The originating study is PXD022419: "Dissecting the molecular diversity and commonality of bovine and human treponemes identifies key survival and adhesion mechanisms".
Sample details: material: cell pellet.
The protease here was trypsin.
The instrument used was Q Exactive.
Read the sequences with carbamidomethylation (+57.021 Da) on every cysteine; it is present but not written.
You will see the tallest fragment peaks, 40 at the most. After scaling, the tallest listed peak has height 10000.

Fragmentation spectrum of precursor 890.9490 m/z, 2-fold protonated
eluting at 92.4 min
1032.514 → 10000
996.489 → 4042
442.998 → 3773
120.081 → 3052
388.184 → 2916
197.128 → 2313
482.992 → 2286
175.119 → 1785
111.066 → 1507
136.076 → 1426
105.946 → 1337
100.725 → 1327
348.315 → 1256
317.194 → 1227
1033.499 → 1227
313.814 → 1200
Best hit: [Gln->pyro-Glu]-QYLITFPNEFLDAAR
How sure: very likely
Alternatives: none close
Monoisotopic mass: 1779.8832 Da
Bond coverage: 4 of 14
Residues whose order the peaks leave open: Q1-L3, I4-F6, P7-D12
Explained peaks:
  120.081 immonium F
  136.076 immonium Y
  175.119 y1
  317.194 y3
  388.184 b3
  1032.514 y9